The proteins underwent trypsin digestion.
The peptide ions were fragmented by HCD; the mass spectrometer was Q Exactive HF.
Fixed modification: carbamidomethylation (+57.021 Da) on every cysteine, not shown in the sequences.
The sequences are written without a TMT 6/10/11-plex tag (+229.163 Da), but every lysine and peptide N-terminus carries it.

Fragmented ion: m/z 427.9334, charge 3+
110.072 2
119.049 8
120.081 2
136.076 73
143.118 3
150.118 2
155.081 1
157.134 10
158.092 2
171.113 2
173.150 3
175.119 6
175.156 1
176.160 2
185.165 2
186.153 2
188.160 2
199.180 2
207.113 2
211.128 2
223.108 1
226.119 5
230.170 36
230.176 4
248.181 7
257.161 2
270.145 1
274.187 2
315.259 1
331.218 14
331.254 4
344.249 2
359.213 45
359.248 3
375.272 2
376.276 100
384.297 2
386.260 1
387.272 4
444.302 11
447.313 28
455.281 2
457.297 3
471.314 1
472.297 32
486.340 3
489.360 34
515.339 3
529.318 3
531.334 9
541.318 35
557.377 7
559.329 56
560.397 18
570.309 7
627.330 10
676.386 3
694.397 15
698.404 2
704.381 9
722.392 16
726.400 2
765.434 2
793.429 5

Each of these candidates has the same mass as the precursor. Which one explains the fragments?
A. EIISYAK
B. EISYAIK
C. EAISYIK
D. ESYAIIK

EISYAIK (B). Matched b and y ions by option: 4 for A, 8 for B, 4 for C and 4 for D.

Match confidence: confident
Ion assignments:
  376.276 y1
  489.360 y2
  560.397 y3
  359.213 b1
  472.297 b2
  559.329 b3
  722.392 b4
  793.429 b5
  359.248 y1-NH3
  541.318 b3-H2O
  704.381 b4-H2O
  331.218 a1
  444.302 a2
  531.334 a3
  694.397 a4
  765.434 a5
  136.076 imm(Y)
  230.170 whole tag